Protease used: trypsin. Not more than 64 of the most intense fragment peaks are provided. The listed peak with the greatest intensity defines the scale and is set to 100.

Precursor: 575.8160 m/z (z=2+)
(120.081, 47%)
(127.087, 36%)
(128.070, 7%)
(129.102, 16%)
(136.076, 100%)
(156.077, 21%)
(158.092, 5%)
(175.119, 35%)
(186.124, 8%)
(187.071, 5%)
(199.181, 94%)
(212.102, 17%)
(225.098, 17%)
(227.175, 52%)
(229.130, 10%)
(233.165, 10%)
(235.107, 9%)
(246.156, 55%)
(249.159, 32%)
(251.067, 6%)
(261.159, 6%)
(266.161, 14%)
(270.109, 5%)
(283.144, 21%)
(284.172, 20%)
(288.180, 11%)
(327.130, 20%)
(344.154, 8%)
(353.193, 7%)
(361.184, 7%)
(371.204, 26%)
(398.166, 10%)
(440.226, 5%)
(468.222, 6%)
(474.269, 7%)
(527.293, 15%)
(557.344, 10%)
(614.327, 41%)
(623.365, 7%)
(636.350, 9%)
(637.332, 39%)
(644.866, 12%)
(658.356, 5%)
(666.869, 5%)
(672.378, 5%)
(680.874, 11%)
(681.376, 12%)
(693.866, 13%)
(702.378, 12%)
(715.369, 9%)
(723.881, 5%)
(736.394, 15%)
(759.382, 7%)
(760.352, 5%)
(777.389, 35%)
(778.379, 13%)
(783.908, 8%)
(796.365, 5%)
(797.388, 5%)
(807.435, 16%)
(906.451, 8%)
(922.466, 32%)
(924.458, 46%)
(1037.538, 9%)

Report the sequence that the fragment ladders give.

The 2+ precursor ion, m/z 575.8160, has neutral mass 1149.617 Da.

Starting from water plus a proton (19.018), the y series reads from the C-terminus:
y2 284.172: +265.154 = a gap (could be H + K, in either order)
y3 371.204: +87.032 = S
y(n) 527.293: +156.089 = a gap (could be R, or G + V, in either order)
y(n) 614.327: +87.034 = S
y(n) 777.389: +163.062 = Y
y(n) 924.458: +147.069 = F
y(n) 1037.538: +113.080 = L/I
Subtract the last y ion from the whole peptide (MH+): 113.09 = L/I

Combined: LLFYS{156.089}S{265.154}. These steps give only the mass of each gap. Read L as L or I.

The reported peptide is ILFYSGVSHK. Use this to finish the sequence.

GV accounts for the 156.089 gap (calc. 156.090).
HK accounts for the 265.154 gap (calc. 265.154).
Whole peptide: calculated 1149.618 Da, measured 1149.617.

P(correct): 0.99
Peaks accounted for:
120.081,imm F
129.102,y(1)-18
136.076,imm Y
199.181,a(2)
225.098,SH internal
227.175,b(2)
233.165,LF-28 internal
261.159,LF internal
266.161,y(2)-18
284.172,y(2)
353.193,y(3)-18
371.204,y(3)
527.293,y(5)
614.327,y(6)
759.382,y(7)-18
777.389,y(7)
906.451,y(8)-18
924.458,y(8)
1037.538,y(9)